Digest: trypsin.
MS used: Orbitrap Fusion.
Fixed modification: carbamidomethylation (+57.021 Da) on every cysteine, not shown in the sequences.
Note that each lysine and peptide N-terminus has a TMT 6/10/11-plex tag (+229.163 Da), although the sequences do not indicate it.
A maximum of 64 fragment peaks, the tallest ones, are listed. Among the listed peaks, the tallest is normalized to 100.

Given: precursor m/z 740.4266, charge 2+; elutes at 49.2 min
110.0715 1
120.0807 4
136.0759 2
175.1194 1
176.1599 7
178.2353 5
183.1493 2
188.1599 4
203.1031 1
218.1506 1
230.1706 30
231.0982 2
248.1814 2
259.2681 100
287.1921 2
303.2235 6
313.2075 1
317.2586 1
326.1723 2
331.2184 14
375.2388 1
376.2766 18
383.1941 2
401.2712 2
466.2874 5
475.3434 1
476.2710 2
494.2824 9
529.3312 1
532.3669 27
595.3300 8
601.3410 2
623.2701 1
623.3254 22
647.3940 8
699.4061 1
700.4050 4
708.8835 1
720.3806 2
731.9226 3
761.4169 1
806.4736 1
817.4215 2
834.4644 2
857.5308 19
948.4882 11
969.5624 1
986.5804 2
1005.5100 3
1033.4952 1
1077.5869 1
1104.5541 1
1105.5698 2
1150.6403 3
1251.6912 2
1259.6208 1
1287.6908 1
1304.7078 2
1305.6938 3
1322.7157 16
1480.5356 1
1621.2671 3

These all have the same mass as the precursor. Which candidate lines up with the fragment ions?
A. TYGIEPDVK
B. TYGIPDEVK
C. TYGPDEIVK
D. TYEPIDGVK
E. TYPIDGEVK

TYEPIDGVK (D). Series b and y, matched ions: 6 for A, 6 for B, 6 for C, 12 for D and 6 for E.

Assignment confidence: 99%
Assignments: 230.1706 [whole tag], 532.3669 [y(3)], 623.3254 [b(3)], 857.5308 [y(6)], 376.2766 [y(1)], 331.2184 [b(1)], 948.4882 [b(6)], 494.2824 [b(2)], 647.3940 [y(4)], 595.3300 [a(3)], 303.2235 [a(1)], 466.2874 [a(2)], 1005.5100 [b(7)], 720.3806 [b(4)], 986.5804 [y(7)], 136.0759 [Y immonium], 326.1723 [internal PID], 476.2710 [b(2)-H2O], 383.1941 [internal PIDG], 475.3434 [y(2)]